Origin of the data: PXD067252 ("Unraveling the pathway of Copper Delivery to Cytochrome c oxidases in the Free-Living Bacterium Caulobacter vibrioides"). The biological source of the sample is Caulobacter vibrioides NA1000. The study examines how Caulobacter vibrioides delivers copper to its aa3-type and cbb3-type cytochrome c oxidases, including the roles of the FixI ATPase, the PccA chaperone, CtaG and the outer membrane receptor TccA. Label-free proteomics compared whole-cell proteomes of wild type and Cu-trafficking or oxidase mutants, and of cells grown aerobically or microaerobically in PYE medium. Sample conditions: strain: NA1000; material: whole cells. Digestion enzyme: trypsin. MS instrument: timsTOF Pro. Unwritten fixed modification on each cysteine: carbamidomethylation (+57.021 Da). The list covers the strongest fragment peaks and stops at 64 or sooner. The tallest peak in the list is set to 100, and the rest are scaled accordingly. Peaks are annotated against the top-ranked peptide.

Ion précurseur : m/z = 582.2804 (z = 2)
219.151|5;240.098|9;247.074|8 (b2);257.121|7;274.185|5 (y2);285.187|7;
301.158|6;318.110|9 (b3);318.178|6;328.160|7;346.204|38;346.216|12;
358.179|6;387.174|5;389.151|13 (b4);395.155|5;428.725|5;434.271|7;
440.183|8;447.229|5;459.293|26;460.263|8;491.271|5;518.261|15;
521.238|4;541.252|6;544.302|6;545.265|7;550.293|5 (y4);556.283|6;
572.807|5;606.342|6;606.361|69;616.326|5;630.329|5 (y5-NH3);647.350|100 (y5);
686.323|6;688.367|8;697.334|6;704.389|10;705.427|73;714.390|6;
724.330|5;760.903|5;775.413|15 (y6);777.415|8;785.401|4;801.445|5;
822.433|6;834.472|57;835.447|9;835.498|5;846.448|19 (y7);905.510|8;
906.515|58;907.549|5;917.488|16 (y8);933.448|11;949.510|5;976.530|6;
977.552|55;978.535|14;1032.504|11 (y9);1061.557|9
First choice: MDAAQPFEVR [99%]
Formula: C50H78N14O16S; Monoisotopic mass: 1162.5441 Da; Bonds covered: 7 of 9; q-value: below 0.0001; Protein's organism: Caulobacter vibrioides; Residues whose order the peaks leave open: F7-E8, V9-R10
Further peaks fit a co-eluting peptide: GQAAEVFIGAAK, charge 2, m/z 581.32; its peaks: b4 328.160, y5 459.293, y6 606.361, y7 705.427, y8 834.472, y9 905.510